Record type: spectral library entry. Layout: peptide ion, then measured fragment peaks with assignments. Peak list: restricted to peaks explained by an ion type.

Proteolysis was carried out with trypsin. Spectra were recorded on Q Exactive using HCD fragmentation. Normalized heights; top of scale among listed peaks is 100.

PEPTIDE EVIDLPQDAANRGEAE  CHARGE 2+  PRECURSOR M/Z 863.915
201.123|22 "a2"
211.108|3 "b2-H2O"
219.098|4 "y2"
226.118|3 "PQ internal"
229.118|33 "b2"
314.207|2 "a3"
324.191|6 "b3-H2O"
328.187|3 "VID internal"
341.145|3 "PQD internal"
342.202|8 "b3"
439.218|17 "b4-H2O"
457.229|33 "b4"
542.318|6 "a5"
552.306|3 "b5-H2O"
570.317|8 "b5"
570.751|2 "y11-NH3^2"
579.263|24 "y11^2"
635.805|4 "y12^2"
675.306|4 "y6"
746.345|7 "y7"
817.378|9 "y8"
932.409|7 "y9"
1060.464|5 "y10"
1139.503|3 "y11-H2O"
1140.501|4 "y11-NH3"
1157.517|100 "y11"
1270.611|7 "y12"
1385.630|15 "y13"
Match confidence: 99%

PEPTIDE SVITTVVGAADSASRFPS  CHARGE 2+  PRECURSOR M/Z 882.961
159.112|13 "a2"
185.092|16 "y2-H2O"
187.108|22 "b2"
203.103|42 "y2"
217.133|20 "FP-CO internal"
245.128|20 "FP internal"
300.192|19 "b3"
332.160|15 "y3-H2O"
350.171|12 "y3"
383.230|10 "b4-H2O"
401.240|13 "b4"
484.277|50 "b5-H2O"
583.350|31 "b6-H2O"
593.305|13 "y5"
734.342|88 "y7-NH3"
751.374|26 "y7"
866.397|22 "y8"
873.959|12 "precursor-H2O^2"
937.438|35 "y9"
1008.477|25 "y10"
1065.496|100 "y11"
1164.564|96 "y12"
1263.637|36 "y13"
1364.682|15 "y14"
1415.755|14 "b15"
1465.732|11 "y15"
1562.824|19 "b16"
Match confidence: 99%